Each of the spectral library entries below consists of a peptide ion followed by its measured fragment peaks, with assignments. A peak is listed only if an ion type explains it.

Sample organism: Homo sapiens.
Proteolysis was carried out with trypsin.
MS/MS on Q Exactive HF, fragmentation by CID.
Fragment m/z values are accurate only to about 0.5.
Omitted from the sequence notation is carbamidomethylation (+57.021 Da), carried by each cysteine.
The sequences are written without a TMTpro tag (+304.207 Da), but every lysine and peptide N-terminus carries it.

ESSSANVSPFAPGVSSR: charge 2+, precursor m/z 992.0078
434.3 : 27 <b1>
584.3 : 8 <y6-H2O>
585.3 : 8 <y6-NH3>
602.3 : 97 <y6>
603.4 : 11 <y6 M+1>
608.4 : 8 <b3>
656.3 : 10 <y7-NH3>
673.3 : 33 <y7>
695.4 : 12 <b4>
766.4 : 11 <b5>
820.4 : 8 <y8>
880.4 : 49 <b6>
881.4 : 8 <b6 M+1>
917.5 : 100 <y9>
918.5 : 29 <y9 M+1>
951.4 : 15 <a7>
961.4 : 11 <b7-H2O>
979.5 : 53 <b7>
980.5 : 18 <b7 M+1>
983.2 : 31 <precursor-H2O 2+>
1004.5 : 78 <y10>
1005.5 : 17 <y10 M+1>
1048.5 : 21 <b8-H2O>
1066.5 : 99 <b8>
1067.6 : 13 <b8 M+1>
1103.6 : 19 <y11>
1104.6 : 9 <y11 M+1>
1217.6 : 24 <y12>
1218.6 : 10 <y12 M+1>
1288.7 : 11 <y13>
1289.8 : 8 <y13 M+1>
1310.7 : 25 <b10>
1375.7 : 17 <y14>
1376.7 : 9 <y14 M+1>
1381.7 : 59 <b11>
1382.7 : 18 <b11 M+1>
1462.7 : 10 <y15>
1549.8 : 31 <y16>
1550.7 : 14 <y16 M+1>
1808.8 : 8 <b16>
Est. probability: 99%